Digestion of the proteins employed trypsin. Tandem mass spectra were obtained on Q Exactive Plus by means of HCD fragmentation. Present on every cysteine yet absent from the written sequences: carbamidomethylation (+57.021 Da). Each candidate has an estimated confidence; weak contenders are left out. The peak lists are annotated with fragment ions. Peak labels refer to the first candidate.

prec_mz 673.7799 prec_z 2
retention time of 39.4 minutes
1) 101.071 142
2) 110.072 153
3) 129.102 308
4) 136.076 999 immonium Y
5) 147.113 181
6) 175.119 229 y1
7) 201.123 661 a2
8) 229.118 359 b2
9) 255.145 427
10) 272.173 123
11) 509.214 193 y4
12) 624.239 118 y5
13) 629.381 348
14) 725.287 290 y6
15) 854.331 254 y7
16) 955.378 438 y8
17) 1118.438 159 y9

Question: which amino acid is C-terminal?
Residue: arginine (R).

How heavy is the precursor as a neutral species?
Neutral mass = 2 × (m/z − 1.00728) = 1345.545 Da.

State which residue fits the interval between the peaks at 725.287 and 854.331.
The distance between the peaks is 129.044, which fits the residue mass of glutamate (E), 129.043.

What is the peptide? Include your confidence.
1. DLYTETDSSCR, secure

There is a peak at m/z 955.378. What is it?
The peak at m/z 955.378 belongs to y8, i.e. the last 8 residues (TETDSSCR), charge 1+.

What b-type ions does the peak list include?
b2.

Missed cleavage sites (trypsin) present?
The peptide contains none.